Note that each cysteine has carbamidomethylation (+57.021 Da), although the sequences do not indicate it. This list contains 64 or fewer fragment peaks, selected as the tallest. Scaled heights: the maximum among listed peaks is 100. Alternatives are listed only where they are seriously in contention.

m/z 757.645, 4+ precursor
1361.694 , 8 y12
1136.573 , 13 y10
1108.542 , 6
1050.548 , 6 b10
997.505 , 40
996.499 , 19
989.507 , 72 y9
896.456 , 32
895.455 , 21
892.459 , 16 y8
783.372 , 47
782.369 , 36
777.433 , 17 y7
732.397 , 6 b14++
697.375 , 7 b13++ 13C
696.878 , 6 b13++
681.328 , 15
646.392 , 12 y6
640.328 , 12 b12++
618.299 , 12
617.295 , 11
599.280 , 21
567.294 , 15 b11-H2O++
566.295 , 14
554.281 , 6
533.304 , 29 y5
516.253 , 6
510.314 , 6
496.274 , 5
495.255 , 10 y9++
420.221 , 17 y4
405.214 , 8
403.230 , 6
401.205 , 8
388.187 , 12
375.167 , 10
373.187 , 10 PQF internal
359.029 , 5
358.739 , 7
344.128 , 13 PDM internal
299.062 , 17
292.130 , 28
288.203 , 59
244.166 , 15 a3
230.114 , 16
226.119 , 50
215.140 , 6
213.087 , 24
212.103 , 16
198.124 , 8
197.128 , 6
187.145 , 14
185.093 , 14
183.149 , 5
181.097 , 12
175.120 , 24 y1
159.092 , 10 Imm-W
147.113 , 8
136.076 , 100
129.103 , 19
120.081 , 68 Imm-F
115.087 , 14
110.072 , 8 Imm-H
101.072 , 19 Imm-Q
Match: GTLKGHNGWVTQIATTPQFPDMILSASR at M+1 [strong]
Calculated mass: 3025.5444 Da; Share of listed intensity explained: 35%; Cleavages seen: 13 of 27

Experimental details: The sample analysed here came from Homo sapiens. Sample conditions: material: colon tissue; method: LC-MS/MS, Q Exactive HF. The sample was digested using trypsin. Ion dissociation was performed by HCD.